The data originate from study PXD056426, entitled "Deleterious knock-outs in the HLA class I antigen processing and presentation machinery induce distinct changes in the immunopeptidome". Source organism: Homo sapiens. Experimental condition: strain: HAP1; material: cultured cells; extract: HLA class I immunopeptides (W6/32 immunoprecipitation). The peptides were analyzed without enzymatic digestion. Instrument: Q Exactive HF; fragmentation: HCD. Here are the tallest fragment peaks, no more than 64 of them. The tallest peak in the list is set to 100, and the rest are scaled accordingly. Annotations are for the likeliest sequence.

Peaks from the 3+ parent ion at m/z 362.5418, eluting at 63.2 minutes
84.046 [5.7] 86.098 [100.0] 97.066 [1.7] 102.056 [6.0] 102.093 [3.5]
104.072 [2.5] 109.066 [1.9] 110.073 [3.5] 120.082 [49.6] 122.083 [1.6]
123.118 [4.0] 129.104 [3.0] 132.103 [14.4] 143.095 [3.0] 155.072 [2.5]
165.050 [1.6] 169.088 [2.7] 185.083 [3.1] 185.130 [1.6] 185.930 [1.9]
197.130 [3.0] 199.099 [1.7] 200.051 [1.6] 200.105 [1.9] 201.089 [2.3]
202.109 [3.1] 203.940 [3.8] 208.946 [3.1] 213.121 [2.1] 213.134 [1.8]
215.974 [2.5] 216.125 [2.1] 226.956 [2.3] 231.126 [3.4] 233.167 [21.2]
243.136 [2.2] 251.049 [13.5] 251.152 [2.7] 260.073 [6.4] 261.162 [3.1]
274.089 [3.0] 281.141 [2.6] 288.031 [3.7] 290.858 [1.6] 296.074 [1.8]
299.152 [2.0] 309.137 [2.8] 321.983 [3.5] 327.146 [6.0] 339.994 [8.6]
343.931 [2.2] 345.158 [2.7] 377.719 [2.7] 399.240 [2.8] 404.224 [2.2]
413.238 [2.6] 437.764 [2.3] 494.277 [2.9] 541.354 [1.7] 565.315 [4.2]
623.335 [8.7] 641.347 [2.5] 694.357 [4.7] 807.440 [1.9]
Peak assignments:
| m/z | ion |
|---|---|
| 132.103 | y1 +L |
| 261.162 | b2 +FI |
| 641.347 | b5 +DKH |
| 377.719 | b6(2+) +I |
| 413.238 | b7(2+) +A |
| 243.136 | y2-H2O |
| 623.335 | b5-H2O |
| 233.167 | a2 |
| 185.130 | internal IA |
| 201.089 | internal AE |
| 251.152 | internal HI |
| 494.277 | internal IDKH |
| 84.046 | imm. E-H2O |
| 86.098 | imm. L/I |
| 102.056 | imm. E |
| 110.073 | imm. H |
| 120.082 | imm. F |
Best match: FIDKHIAEL, 99%
Precursor mass error: +10.9 ppm; Bonds covered: 5 of 8; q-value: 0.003; Stretches of unproven order: F1-I2, D3-H5